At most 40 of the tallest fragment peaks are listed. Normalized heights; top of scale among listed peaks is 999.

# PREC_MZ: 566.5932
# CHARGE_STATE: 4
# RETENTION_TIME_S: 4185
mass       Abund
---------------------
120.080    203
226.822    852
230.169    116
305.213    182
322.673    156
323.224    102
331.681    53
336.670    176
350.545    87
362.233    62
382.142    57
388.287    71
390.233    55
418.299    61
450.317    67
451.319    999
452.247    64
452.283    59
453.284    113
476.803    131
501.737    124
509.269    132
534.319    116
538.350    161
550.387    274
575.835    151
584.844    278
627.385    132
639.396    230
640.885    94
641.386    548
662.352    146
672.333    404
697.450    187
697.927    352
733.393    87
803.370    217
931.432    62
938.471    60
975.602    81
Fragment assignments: 451.319 -> y1; 538.350 -> y2; 639.396 -> y3; 476.803 -> b3^2+; 534.319 -> b4^2+; 584.844 -> b5^2+; 641.386 -> b6^2+; 697.927 -> b7^2+; 575.835 -> b5-H2O^2+; 305.213 -> cleaved tag
Peptide call: (+304.21)-NTK(+304.21)DTILMVTSK(+304.21) (near certain)
Modified residues: a TMTpro tag on the N-terminus, a TMTpro tag on K3 and a TMTpro tag on K12; Chemical formula: C81[13C]21H178N18[15N]6O29S; Error: -0.1 ppm; Matched intensity: 42%; Bond coverage: 8 of 11; Source protein: DNA gyrase subunit A (gyrA, Q6MRR7); Position in protein: 708-719; Precursor neutral mass: 2262.344 Da
Probably mixed in: (+304.21)-M(+15.99)GYMQAFVK(+304.21), charge 3, m/z 566.98; its peaks: 509.269 -> b2; 550.387 -> y2; 672.333 -> b3; 697.450 -> y3; 803.370 -> b4; 931.432 -> b5

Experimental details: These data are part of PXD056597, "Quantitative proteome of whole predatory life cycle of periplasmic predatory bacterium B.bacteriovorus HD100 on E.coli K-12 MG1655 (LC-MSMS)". The origin of the sample is Bdellovibrio bacteriovorus HD100. Proteins were digested with trypsin. Spectra were acquired on Orbitrap Fusion Lumos.